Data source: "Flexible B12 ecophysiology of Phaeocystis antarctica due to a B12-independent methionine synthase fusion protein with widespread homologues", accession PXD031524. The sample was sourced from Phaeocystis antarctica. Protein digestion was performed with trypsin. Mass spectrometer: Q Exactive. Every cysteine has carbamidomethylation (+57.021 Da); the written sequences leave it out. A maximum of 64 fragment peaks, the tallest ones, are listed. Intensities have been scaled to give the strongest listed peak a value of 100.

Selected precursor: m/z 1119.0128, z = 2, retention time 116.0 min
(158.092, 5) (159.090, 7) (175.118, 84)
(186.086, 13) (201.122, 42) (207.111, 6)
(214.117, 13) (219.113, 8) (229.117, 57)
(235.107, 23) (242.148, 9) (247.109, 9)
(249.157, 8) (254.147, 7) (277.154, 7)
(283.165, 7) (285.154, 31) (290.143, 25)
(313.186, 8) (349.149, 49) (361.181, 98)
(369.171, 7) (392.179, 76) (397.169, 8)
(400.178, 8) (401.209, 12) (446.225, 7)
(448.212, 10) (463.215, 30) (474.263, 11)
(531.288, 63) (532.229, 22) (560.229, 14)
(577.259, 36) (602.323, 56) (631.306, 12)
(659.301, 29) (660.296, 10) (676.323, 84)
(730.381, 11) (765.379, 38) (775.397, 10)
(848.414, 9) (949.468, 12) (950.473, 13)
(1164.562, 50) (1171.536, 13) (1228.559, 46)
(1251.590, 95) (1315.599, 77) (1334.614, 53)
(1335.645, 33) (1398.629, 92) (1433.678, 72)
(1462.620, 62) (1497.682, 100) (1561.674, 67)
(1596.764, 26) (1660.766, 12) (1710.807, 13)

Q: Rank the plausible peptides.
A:
- DLYANVVM[Oxidation]SGGTTM[Oxidation]YAGIADR | 0.99

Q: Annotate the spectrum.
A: 158.092 y1-NH3, 175.118 y1, 186.086 int AN, 201.122 a2, 207.111 int YA-CO, 214.117 int NV, 219.113 int VM[Oxidation]-CO, 229.117 b2, 235.107 int YA, 242.148 int AGI, 247.109 int VM[Oxidation], 249.157 int LY-CO, 277.154 int LY, 285.154 int ANV, 290.143 y2, 313.186 int NVV, 349.149 int YAN, 361.181 y3, 392.179 b3, 463.215 b4, 474.263 y4, 531.288 y5, 560.229 b5-NH3, 577.259 b5, 602.323 y6, 659.301 b6-NH3, 676.323 b6, 765.379 y7, 775.397 b7, 949.468 y9-CH4SO, 950.473 y9-CH4SO iso1, 1164.562 y12-CH4SO, 1171.536 y11, 1228.559 y12, 1251.590 y13-CH4SO, 1315.599 y13, 1398.629 y14-CH4SO, 1462.620 y14, 1561.674 y15, 1596.764 y16-CH4SO, 1660.766 y16, 1710.807 y17-CH4SO

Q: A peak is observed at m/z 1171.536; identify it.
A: m/z 1171.536 corresponds to y11, i.e. the last 11 residues (GTTMYAGIADR), charge 1+.

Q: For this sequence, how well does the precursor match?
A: Against the calculated m/z of 1119.0143, the error is -1.3 ppm.